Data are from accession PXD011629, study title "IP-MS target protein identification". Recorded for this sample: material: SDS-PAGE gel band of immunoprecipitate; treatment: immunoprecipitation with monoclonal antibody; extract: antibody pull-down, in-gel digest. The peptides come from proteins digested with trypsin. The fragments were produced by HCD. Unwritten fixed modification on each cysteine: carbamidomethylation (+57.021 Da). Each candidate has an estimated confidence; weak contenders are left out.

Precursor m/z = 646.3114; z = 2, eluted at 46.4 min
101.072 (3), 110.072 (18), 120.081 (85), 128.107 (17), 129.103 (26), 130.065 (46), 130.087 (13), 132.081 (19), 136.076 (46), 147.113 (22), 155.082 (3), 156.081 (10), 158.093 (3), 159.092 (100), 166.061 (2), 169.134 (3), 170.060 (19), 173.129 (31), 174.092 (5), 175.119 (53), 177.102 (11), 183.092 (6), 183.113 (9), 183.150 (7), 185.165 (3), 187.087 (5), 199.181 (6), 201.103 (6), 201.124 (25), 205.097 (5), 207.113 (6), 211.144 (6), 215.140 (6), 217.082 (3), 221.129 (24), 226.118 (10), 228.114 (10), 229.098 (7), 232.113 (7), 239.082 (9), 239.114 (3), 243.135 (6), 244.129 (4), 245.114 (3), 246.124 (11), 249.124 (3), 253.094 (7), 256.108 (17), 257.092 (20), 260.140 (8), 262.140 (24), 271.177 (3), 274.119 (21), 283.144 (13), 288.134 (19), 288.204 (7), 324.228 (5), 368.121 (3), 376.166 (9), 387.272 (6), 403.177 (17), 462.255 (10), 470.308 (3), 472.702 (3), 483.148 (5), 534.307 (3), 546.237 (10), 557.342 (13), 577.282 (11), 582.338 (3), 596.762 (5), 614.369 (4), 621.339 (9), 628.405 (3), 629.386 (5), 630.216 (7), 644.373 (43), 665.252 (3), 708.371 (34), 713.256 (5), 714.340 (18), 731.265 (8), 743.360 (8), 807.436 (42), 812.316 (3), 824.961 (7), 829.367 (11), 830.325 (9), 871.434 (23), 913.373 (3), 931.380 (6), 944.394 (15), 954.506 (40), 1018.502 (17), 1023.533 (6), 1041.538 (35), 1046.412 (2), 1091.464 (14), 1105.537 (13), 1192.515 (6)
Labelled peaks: y1 +R at 175.119 | y2 +I at 288.204 | y3 +V at 387.272 | y4 +M[+15.9949] at 534.307 | y5 +S at 621.339 | y6 +S at 708.371 | y7 +Y at 871.434 | y8 +F at 1018.502 | y9 +S at 1105.537 | b2 +WS at 274.119 | y1-NH3 at 158.093 | y2-NH3 at 271.177 | y4-CH4SO at 470.308 | y5-CH4SO at 557.342 | y6-CH4SO at 644.373 | y7-CH4SO at 807.436 | y8-CH4SO at 954.506 | y9-CH4SO at 1041.538 | b2-H2O at 256.108 | b3-H2O at 403.177 | a2 at 246.124 | Imm-F at 120.081 | Imm-Y at 136.076 | Imm-W at 159.092
Possible sequences:
- WSFYSSM[+15.9949]VIR (near certain, 99%)
Calculated mass: 1290.6067 Da
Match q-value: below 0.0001
Order not shown by the fragments: none